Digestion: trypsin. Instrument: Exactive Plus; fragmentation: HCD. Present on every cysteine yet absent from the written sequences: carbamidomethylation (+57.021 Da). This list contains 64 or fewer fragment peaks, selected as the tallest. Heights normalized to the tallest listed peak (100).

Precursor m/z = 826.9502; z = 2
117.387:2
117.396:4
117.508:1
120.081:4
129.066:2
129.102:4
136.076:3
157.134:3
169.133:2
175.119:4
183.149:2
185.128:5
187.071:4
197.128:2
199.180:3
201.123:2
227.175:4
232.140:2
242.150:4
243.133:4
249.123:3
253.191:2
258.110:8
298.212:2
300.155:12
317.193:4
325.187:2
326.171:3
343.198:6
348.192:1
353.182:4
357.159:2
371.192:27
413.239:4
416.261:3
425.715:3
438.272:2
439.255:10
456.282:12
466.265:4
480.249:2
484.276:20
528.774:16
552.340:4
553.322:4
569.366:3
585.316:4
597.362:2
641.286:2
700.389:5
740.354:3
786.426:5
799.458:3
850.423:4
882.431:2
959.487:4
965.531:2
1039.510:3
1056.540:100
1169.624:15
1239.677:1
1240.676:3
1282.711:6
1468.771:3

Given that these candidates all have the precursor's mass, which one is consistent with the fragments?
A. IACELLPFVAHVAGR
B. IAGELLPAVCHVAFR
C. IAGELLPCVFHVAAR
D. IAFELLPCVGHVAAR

IAGELLPCVFHVAAR, choice C. How many b and y ions does each candidate match? 4 for A, 14 for B, 19 for C and 6 for D.

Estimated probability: 99%
Peak identities: 120.081: immonium F | 129.066: internal AG | 157.134: a2 | 175.119: y1 | 185.128: b2 | 187.071: internal GE | 199.180: internal LL-CO | 227.175: internal LL | 242.150: b3 | 243.133: internal EL | 258.110: internal AGE | 300.155: internal GEL | 317.193: y3 | 343.198: a4 | 353.182: b4-H2O | 357.159: internal PCV | 371.192: b4 | 413.239: internal GELL | 416.261: y4 | 456.282: a5 | 466.265: b5-H2O | 480.249: y8^2 | 484.276: b5 | 528.774: y9^2 | 553.322: y5 | 569.366: a6 | 585.316: y10^2 | 597.362: b6 | 641.286: internal PCVFH | 700.389: y6 | 740.354: internal PCVFHV | 799.458: y7 | 959.487: y8 | 1039.510: y9-NH3 | 1056.540: y9 | 1169.624: y10 | 1282.711: y11 | 1468.771: y13